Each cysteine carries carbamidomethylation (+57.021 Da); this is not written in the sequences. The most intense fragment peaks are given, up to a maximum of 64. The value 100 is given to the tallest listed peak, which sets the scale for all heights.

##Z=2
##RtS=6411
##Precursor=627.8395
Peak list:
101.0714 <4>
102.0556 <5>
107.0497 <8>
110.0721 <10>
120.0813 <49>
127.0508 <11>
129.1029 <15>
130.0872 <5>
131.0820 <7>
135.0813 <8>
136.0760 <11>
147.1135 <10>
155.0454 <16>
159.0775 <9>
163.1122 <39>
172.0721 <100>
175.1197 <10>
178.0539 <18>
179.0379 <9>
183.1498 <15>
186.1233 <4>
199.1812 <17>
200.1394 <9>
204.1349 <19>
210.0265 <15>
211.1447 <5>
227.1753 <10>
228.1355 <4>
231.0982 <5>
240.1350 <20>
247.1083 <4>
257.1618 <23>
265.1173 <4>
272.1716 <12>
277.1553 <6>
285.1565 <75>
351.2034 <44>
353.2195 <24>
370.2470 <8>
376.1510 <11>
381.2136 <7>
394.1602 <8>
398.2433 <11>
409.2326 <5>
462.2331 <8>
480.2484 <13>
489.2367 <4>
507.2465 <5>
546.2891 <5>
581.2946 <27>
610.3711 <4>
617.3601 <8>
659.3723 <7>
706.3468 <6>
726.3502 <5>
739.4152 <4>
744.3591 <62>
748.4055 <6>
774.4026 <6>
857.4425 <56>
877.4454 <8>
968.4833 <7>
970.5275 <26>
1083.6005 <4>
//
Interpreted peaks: 147.1135 [y1], 204.1349 [y2], 351.2034 [y3], 480.2484 [y4], 581.2946 [y5], 744.3591 [y6], 857.4425 [y7], 970.5275 [y8], 172.0721 [b2], 285.1565 [b3], 398.2433 [b4], 129.1029 [y1-H2O], 130.0872 [y1-NH3], 186.1233 [y2-H2O], 462.2331 [y4-H2O], 726.3502 [y6-H2O], 155.0454 [b2-NH3], 381.2136 [b4-NH3], 257.1618 [a3], 370.2470 [a4], 199.1812 [internal LL-CO], 200.1394 [internal NL-CO], 227.1753 [internal LL], 228.1355 [internal NL], 231.0982 [internal TE], 247.1083 [internal YT-H2O], 265.1173 [internal YT], 277.1553 [internal IY], 376.1510 [internal YTE-H2O], 394.1602 [internal YTE], 507.2465 [internal IYTE], 102.0556 [imm(E)], 120.0813 [imm(F)], 136.0760 [imm(Y)]
Best hit: GNLLIYTEFGK (confidence 0.99)
Protein: Homogentisate 1,2-dioxygenase (HGD, Q93099) | Taxon: Homo sapiens | Order not shown by the fragments: G1-N2

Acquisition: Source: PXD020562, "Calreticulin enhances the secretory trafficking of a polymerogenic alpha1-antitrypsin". The analysed material came from Homo sapiens. Sample details: strain: Huh7.5; material: hepatoma cells; treatment: transfected with eYFP-ATZ; extract: GFP-Trap pull-down of eYFP-ATZ. Protein digestion was performed with trypsin. The technique used to fragment the peptides was HCD.